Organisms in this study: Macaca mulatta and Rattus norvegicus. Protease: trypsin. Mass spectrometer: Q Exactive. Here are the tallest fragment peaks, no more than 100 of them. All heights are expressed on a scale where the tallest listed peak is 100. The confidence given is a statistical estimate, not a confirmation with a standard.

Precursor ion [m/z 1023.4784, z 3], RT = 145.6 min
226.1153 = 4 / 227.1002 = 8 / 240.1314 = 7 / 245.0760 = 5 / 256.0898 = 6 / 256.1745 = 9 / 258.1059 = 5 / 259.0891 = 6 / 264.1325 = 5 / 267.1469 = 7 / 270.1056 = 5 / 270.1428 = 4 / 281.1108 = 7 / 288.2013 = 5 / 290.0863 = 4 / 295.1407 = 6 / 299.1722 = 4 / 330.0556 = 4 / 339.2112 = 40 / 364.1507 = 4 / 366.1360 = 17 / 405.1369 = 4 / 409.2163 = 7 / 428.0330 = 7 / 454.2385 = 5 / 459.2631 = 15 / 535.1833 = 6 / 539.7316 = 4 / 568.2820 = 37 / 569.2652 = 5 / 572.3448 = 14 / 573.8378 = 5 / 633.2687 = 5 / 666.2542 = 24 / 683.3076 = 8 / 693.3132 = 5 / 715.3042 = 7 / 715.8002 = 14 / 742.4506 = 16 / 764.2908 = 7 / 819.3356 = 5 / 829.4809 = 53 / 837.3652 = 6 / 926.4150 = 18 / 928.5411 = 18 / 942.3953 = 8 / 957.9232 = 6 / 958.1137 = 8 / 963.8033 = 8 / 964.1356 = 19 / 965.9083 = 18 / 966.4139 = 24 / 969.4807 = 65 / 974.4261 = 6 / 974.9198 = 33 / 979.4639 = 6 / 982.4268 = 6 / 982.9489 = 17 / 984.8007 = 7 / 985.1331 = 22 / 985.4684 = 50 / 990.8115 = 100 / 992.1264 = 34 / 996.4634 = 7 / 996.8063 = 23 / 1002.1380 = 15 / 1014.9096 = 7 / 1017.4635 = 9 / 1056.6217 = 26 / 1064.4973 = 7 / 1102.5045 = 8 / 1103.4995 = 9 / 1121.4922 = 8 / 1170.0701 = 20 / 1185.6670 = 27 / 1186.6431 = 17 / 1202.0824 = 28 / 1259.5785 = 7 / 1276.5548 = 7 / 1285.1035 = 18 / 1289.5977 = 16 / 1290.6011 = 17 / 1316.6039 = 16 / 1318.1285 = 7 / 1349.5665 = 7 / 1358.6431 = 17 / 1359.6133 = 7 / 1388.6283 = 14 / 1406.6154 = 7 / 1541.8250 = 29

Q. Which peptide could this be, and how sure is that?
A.
- RVT(+79.97)NDARENEM(+15.99)DENLEQVSGIIGNLR (confidence 0.99)

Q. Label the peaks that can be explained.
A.
990.8115  p-H3PO4 3+
829.4809  y8
339.2112  b3-H3PO4
568.2820  b5-H3PO4
1541.8250  y14
1202.0824  y21 2+
1185.6670  y11
1056.6217  y10
666.2542  b5
1170.0701  y21-CH4SO 2+
928.5411  y9
1285.1035  b23-H3PO4 2+
1316.6039  y23 2+
742.4506  y7
1002.1380  p-CH4SO 3+
459.2631  y4
572.3448  y5
256.1745  b2
1017.4635  p-H2O 3+
764.2908  b12 2+
1259.5785  y22 2+
715.3042  b12-H3PO4 2+
957.9232  b16-H3PO4 2+
633.2687  b10 2+
288.2013  y2
258.1059  int(EQ)
245.0760  int(DE)

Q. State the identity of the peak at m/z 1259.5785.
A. Ion y22 2+ is the peak at m/z 1259.5785: the last 22 residues (DARENEMDENLEQVSGIIGNLR), charge 2+.

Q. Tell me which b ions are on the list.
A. b2, b5, b10 and b12.

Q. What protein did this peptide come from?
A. Synaptosomal-associated protein 25 (SNAP25, P60877, Macaca mulatta), residues 136 to 161; it is shared, with other genes numbering 1.